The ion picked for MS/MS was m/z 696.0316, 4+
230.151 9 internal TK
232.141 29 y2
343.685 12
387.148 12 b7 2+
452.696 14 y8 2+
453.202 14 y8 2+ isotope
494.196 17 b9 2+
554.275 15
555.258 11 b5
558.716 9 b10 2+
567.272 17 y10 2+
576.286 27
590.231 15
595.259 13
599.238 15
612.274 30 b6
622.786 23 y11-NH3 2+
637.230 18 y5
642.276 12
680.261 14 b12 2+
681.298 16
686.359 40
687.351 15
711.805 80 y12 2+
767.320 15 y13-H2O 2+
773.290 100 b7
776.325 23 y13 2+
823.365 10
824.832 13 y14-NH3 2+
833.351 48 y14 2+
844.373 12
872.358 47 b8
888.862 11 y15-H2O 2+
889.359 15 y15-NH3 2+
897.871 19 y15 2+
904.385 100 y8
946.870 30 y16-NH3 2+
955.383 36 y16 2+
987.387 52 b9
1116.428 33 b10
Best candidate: RPDGEGC[+58.0055]VDENEC[+58.0055]QTKPGIC[+58.0055]EN[+0.9840]GR (confidence 98%)
Molecular formula: C107H169N33O48S3; Precursor mass error: +0.5 ppm; Share of listed intensity explained: 81%; Bonds covered: 12 of 23; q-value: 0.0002; Observed mass: 2780.097 Da

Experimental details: Species: Sus scrofa. Conditions of this sample: material: vocal fold; treatment: native (not decellularized). Protease used: trypsin. Spectra were acquired on Orbitrap Fusion.